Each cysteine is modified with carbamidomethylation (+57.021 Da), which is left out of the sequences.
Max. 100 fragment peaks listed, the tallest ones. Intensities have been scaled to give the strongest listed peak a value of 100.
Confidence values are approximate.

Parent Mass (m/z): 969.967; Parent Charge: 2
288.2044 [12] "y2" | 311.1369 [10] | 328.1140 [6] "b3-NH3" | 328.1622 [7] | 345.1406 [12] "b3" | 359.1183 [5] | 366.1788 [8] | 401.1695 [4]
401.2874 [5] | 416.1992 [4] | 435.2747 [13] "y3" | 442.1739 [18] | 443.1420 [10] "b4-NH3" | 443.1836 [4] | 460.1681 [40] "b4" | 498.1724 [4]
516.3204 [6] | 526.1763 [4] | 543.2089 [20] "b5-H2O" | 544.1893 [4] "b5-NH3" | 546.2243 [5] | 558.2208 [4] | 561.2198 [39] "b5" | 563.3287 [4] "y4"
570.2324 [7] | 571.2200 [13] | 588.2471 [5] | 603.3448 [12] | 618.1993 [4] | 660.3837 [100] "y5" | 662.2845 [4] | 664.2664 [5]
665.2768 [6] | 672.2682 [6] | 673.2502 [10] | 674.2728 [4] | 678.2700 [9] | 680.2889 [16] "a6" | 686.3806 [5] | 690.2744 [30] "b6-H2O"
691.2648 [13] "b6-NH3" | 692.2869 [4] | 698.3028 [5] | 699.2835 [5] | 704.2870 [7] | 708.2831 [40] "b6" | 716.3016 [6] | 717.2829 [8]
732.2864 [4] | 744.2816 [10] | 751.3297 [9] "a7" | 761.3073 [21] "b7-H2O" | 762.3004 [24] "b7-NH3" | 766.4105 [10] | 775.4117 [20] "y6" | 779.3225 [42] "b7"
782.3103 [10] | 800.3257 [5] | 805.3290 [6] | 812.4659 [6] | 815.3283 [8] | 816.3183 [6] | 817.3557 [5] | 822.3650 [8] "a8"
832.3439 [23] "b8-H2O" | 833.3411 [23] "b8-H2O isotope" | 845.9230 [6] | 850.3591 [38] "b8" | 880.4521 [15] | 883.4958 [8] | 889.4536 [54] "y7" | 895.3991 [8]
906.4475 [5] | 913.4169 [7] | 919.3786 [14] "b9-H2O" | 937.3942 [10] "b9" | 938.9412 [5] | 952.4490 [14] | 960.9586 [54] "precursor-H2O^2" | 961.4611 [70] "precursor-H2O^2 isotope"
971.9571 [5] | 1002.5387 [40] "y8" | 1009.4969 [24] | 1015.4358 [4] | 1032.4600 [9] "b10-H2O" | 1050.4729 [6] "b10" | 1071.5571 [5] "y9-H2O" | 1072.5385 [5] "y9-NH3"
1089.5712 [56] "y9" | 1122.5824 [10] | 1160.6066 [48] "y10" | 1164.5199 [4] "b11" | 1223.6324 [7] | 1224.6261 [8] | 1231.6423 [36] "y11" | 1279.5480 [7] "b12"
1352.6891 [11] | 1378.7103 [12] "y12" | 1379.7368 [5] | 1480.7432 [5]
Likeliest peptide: [Formyl]-QSTDTFAASLNDPQFLR
Match confidence: 50%
Competing matches: QS[Formyl]TDTFAASLNDPQFLR, probability 20%; QST[Formyl]DTFAASLNDPQFLR, probability 15%
These differ only in where the modification sits.
Precursor neutral mass: 1937.919 Da

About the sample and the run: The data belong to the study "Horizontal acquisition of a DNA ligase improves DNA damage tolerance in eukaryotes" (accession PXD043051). Sample: Adineta vaga. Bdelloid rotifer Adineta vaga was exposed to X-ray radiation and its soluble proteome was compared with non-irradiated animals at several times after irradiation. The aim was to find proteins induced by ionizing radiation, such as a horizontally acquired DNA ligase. Peptides were generated by digestion with trypsin. Recorded on timsTOF Pro.